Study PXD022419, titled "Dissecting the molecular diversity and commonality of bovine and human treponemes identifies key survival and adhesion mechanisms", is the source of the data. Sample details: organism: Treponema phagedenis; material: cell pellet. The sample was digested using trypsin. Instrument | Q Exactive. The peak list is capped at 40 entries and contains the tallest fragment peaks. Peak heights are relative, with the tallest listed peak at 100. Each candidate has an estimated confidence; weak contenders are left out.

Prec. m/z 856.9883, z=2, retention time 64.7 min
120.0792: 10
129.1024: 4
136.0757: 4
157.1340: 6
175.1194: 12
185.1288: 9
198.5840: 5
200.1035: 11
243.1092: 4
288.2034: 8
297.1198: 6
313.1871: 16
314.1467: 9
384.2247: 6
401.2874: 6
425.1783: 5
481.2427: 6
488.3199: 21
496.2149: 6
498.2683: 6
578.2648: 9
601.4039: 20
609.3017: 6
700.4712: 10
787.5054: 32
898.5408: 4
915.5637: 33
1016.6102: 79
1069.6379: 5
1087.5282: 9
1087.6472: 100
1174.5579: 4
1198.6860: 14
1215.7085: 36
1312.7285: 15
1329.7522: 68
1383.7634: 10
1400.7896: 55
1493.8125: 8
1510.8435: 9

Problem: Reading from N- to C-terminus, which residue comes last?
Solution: R = arginine.

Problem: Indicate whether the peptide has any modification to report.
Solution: No, none.

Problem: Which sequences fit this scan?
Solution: LAQANQATQSVLSLLR [0.99]

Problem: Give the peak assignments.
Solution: y1+ 175.12, y2+ 288.20, y3+ 401.29, y4+ 488.32, y5+ 601.40, y6+ 700.47, y7+ 787.51, y8+ 915.56, y9+ 1016.61, y10+ 1087.65, y11+ 1215.71, y12+ 1329.75, y13+ 1400.79, b2+ 185.13, b3+ 313.19, b4+ 384.22, b5+ 498.27, y8-NH3+ 898.54, y10-H2O+ 1069.64, y11-NH3+ 1198.69, y12-NH3+ 1312.73, y13-NH3+ 1383.76, y14-H2O+ 1510.84, b5-NH3+ 481.24, b6-NH3+ 609.30, a2+ 157.13, int AQ 200.10, int NQ 243.11, int QAN 314.15

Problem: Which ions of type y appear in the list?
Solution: y1, y2, y3, y4, y5, y6, y7, y8, y9, y10, y11, y12 and y13.

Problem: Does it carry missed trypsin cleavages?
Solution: No missed sites.

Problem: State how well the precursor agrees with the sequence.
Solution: The mass error is +2.3 ppm, as the calculated m/z is 856.9863.

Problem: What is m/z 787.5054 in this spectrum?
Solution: The ion y7+ accounts for m/z 787.5054: the last 7 residues (SVLSLLR), charge 1+.